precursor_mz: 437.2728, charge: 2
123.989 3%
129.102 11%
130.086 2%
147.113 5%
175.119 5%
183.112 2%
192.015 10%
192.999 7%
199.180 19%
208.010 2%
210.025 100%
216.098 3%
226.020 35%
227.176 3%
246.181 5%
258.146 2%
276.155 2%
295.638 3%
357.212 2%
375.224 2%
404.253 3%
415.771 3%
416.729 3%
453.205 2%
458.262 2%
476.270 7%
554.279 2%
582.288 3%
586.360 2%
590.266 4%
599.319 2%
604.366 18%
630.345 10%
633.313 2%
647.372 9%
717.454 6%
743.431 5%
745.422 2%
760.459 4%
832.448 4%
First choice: IIK[Carbamyl]TEVK (confidence 0.80); alternatively [Carbamyl]-IIKTEVK (confidence 0.10)
The site of the modification is ambiguous.
Neutral mass: 872.531 Da
Labelled peaks for the leading candidate: 129.102 = y1-H2O, 130.086 = y1-NH3, 147.113 = y1, 199.180 = a2, 227.176 = b2, 246.181 = y2, 357.212 = y3-H2O, 375.224 = y3, 458.262 = y4-H2O, 476.270 = y4, 630.345 = y5-NH3, 647.372 = y5, 743.431 = y6-NH3, 760.459 = y6

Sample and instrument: Sample species: Mus musculus. The study profiles the protein composition of 80S monosomes purified from nine adult mouse tissues to look for tissue-specific ribosome heterogeneity. It also profiles testes at 1, 2, 3 and 4 weeks after birth to follow ribosome composition during testis development. 80S monosomes isolated; proteins extracted in urea buffer, trypsin digested, desalted on tC18 Sep-Pak; nanoLC (Easy-nLC 1200, PepMap C18 trap and 25 cm analytical column) coupled to Orbitrap Fusion Lumos. Conditions of this sample: material: liver; time: adult; extract: 80S ribosome (monosome) proteins. For digestion, trypsin was used. Peptides were fragmented with HCD and the spectra were recorded on Orbitrap Fusion Lumos.